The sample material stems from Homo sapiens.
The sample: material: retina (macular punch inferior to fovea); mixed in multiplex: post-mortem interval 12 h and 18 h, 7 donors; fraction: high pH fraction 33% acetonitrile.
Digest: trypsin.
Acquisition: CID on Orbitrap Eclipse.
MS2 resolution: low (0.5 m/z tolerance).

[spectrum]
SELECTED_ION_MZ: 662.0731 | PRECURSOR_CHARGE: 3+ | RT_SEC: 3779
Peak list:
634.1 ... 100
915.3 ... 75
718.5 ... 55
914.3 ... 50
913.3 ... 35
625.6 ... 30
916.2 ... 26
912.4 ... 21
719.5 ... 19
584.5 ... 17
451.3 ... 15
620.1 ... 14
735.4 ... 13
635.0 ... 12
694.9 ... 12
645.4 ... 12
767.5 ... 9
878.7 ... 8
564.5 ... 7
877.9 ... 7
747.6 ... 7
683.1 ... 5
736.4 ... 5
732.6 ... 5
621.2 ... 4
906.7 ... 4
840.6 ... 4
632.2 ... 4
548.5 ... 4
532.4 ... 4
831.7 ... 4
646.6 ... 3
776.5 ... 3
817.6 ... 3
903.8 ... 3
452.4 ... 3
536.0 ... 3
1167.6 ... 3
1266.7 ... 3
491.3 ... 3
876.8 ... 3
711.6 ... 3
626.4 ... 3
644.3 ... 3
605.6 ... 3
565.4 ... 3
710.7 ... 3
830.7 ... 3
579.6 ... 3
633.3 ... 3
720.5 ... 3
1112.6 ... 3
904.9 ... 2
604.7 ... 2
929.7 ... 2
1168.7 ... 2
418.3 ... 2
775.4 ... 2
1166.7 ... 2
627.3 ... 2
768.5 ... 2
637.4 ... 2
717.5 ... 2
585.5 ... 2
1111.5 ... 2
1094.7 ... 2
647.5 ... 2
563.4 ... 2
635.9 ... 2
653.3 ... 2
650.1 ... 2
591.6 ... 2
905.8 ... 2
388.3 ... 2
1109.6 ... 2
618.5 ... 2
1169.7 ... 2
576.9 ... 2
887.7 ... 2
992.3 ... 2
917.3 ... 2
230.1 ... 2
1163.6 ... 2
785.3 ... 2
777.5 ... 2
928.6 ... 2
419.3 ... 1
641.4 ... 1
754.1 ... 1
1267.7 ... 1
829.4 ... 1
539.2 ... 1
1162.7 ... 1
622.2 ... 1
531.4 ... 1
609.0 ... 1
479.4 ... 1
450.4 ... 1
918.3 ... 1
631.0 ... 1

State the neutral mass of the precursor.
1983.197 Da, calculated as (m/z − 1.00728) × 3.

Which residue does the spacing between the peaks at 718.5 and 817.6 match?
Gap of 99.1 observed, consistent with residue mass 99.1 for valine (V).

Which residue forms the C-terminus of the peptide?
Lysine [K].

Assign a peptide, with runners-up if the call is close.
(+304.21)-WEDK(+304.21)VPGLK(+304.21) 99%

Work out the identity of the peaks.
b5^2 (634.1), y4 (718.5), y6^2 (625.6), y4 13C (719.5), b4^2 (584.5), y1 (451.3), b3 (735.4), b8^2 (767.5), y2 (564.5), y8^2 (747.6), y7^2 (683.1), b3 13C (736.4), y5 (817.6), y1 13C (452.4), b4 (1167.6), b5 (1266.7), b1 (491.3), y2 13C (565.4), b4 13C (1168.7), b5 13C (1267.7)

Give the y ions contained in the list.
y1, y2, y4, y5, y6, y7 and y8.

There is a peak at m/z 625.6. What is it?
The ion y6^2 gives the peak at m/z 625.6; it corresponds to the last 6 residues (KVPGLK), charge 2+.

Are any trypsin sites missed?
The missed-cleavage count is 1, with no cut after K4.